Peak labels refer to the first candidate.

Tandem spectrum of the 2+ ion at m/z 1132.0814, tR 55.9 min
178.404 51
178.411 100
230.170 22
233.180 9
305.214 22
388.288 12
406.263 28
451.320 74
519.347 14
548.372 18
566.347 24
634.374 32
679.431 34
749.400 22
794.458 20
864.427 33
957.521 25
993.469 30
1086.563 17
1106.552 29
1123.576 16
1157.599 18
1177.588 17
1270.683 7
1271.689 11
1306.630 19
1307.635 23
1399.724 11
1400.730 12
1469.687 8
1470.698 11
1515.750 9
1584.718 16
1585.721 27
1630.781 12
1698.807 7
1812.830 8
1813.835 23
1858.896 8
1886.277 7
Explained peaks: 451.320 -> y1; 566.347 -> y2; 679.431 -> y3; 794.458 -> y4; 957.521 -> y5; 1086.563 -> y6; 1157.599 -> y7; 1270.683 -> y8; 1399.724 -> y9; 406.263 -> b1; 519.347 -> b2; 634.374 -> b3; 749.400 -> b4; 864.427 -> b5; 993.469 -> b6; 1106.552 -> b7; 1177.588 -> b8; 1306.630 -> b9; 1469.687 -> b10; 1584.718 -> b11; 1812.830 -> b13; 305.214 -> intact tag; 1307.635 -> b9 13C; 1400.730 -> y9 13C; 1470.698 -> b10 13C; 1585.721 -> b11 13C
Likeliest peptide: [TMTpro]-TLDDDELAEYDLDK[TMTpro] (prob. 99%)
PTMs: a TMTpro tag on the N-terminus and a TMTpro tag on K14; Formula: C86[13C]14H157N17[15N]4O37; Error: +3.6 ppm; Explained intensity: 65%; Cleavages seen: 13 of 13; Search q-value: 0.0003; Organism: Homo sapiens; Measured neutral mass: 2262.148 Da

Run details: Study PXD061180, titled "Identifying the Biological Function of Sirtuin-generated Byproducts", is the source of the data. Taxonomy: Homo sapiens. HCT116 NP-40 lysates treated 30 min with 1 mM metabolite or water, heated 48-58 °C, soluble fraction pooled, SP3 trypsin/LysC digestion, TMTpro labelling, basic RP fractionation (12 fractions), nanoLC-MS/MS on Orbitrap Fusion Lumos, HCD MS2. The peptides result from digestion with trypsin. The peptide ions were fragmented by HCD; the mass spectrometer was Orbitrap Fusion Lumos.